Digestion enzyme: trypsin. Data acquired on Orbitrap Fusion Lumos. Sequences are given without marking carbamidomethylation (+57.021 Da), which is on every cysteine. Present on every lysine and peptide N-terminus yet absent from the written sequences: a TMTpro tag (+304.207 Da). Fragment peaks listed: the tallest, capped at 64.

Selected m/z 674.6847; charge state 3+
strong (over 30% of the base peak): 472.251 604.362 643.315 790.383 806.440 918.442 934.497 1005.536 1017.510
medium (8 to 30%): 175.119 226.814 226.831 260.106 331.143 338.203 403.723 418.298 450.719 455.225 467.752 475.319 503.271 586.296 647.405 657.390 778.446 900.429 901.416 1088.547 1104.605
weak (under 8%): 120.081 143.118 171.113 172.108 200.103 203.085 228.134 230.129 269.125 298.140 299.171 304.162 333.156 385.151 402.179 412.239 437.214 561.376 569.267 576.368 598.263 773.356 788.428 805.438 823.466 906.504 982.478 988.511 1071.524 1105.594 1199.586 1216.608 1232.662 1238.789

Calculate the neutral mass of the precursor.
2021.032 Da [(m/z − 1.00728) × 3].

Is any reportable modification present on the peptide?
No, none.

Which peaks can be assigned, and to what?
175.119 -> y1, 304.162 -> y2, 472.251 -> y4, 586.296 -> y5, 643.315 -> y6, 790.383 -> y7, 918.442 -> y8, 1017.510 -> y9, 1088.547 -> y10, 1216.608 -> y11, 418.298 -> b1, 475.319 -> b2, 604.362 -> b3, 806.440 -> b5, 934.497 -> b6, 1005.536 -> b7, 1104.605 -> b8, 1232.662 -> b9, 455.225 -> y4-NH3, 569.267 -> y5-NH3, 773.356 -> y7-NH3, 900.429 -> y8-H2O, 901.416 -> y8-NH3, 450.719 -> y8-H2O 2+, 1071.524 -> y10-NH3, 1199.586 -> y11-NH3, 657.390 -> b4-H2O, 788.428 -> b5-H2O, 988.511 -> b7-NH3, 576.368 -> a3, 778.446 -> a5, 906.504 -> a6, 143.118 -> internal AV-CO, 171.113 -> internal AV, 172.108 -> internal QA-CO, 200.103 -> internal QA, 203.085 -> internal AM, 228.134 -> internal VQ, 260.106 -> internal MQ, 269.125 -> internal GNP, 298.140 -> internal PAE, 299.171 -> internal QAV, 331.143 -> internal AMQ, 333.156 -> internal QFG, 402.179 -> internal AMQA, 120.081 -> imm(F)

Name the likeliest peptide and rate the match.
LGEAMQAVQFGNPAER [0.99]

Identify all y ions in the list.
y1, y2, y4, y5, y6, y7, y8, y9, y10 and y11.

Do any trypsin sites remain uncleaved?
No, none.

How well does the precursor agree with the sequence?
The m/z should be 674.6848 in theory, so the error is -0.1 ppm.